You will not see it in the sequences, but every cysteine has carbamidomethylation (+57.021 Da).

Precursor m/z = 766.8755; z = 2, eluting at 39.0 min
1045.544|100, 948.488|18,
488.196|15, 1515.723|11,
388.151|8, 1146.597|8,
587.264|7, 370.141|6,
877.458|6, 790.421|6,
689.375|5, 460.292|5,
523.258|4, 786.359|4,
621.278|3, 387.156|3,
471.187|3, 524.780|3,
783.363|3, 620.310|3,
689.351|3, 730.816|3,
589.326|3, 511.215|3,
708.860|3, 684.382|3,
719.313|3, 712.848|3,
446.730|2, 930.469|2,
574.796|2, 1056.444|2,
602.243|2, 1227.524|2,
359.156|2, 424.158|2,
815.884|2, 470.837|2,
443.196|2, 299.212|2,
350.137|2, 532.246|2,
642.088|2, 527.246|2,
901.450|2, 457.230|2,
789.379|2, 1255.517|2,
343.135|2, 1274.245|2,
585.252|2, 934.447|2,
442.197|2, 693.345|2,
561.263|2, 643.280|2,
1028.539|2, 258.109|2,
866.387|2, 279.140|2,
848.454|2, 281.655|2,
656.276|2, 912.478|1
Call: [Acetyl]-SQETPASTTEAQIK
Estimated probability: 0.99
Lower-ranked matches: nothing close
PTMs: acetylation on the N-terminus | Chemical formula: C63H105N17O27 | Calculated monoisotopic mass: 1531.7366 Da | Mass error: -0.1 ppm | Intensity explained: 59% | Cleavages seen: 7 of 13 | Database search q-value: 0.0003 | Protein: Lipophilic envelope-spanning tunnel protein B (letB, P76272) | Position in protein: 2-15 | Protein's organism: Escherichia coli | Observed mass: 1531.736 Da
Assigned peaks:
1045.544|100 y10, 948.488|18 y9,
488.196|15 b4, 1515.723|11 none,
388.151|8 none, 1146.597|8 y11,
587.264|7 internal PASTTE, 370.141|6 none,
877.458|6 y8, 790.421|6 y7,
689.375|5 y6, 460.292|5 none,
523.258|4 none, 786.359|4 none,
621.278|3 none, 387.156|3 b3,
471.187|3 none, 524.780|3 none,
783.363|3 none, 620.310|3 none,
689.351|3 none, 730.816|3 none,
589.326|3 none, 511.215|3 none,
708.860|3 none, 684.382|3 none,
719.313|3 none, 712.848|3 none,
446.730|2 none, 930.469|2 y9-18,
574.796|2 none, 1056.444|2 b10-18,
602.243|2 none, 1227.524|2 none,
359.156|2 a3, 424.158|2 none,
815.884|2 none, 470.837|2 none,
443.196|2 none, 299.212|2 none,
350.137|2 none, 532.246|2 none,
642.088|2 none, 527.246|2 none,
901.450|2 none, 457.230|2 none,
789.379|2 none, 1255.517|2 b12-18,
343.135|2 none, 1274.245|2 none,
585.252|2 b5, 934.447|2 none,
442.197|2 none, 693.345|2 y13-18^2,
561.263|2 none, 643.280|2 none,
1028.539|2 y10-17, 258.109|2 b2,
866.387|2 none, 279.140|2 none,
848.454|2 none, 281.655|2 none,
656.276|2 b6, 912.478|1 none

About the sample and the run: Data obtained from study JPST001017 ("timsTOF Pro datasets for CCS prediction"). The sample analysed here came from Escherichia coli. Recorded for this sample: run type: fraction series; extract: tryptic digest, SCX StageTip fractionation; fraction: SCX fraction 1. Digest: trypsin. Mass spectrometer: timsTOF Pro.